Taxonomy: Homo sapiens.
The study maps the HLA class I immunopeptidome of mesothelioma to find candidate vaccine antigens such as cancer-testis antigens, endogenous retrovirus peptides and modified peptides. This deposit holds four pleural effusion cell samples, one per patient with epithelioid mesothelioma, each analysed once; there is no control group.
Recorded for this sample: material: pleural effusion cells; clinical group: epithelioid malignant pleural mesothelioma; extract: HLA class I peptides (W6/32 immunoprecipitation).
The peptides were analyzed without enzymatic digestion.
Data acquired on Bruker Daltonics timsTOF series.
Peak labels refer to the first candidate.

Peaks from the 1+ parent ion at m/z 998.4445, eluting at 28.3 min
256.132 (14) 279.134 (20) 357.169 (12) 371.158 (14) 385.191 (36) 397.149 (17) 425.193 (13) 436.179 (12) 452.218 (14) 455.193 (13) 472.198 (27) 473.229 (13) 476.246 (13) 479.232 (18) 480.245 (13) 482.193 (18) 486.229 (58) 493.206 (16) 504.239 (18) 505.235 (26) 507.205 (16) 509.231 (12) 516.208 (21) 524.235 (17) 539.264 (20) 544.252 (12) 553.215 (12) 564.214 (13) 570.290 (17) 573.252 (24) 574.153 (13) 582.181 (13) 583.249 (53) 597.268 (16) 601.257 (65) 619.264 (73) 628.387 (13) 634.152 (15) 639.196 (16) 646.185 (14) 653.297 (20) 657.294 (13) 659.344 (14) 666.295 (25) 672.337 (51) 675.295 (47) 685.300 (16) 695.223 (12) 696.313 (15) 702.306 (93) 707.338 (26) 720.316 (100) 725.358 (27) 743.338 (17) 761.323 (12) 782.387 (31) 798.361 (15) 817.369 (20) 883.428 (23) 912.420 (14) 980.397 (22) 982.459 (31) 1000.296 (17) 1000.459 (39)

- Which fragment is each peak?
  256.132 PAS internal | 279.134 y2 | 357.169 TPAS internal | 472.198 b5 | 504.239 PASFT internal | 509.231 y4-H2O | 601.257 b6-H2O | 619.264 b6 | 685.300 y6 | 702.306 b7-H2O | 720.316 b7 | 782.387 y7 | 817.369 b8 | 883.428 y8 | 980.397 precursor-H2O

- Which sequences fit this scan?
  DTPASFTPY (0.99)

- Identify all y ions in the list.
  y2, y6, y7 and y8.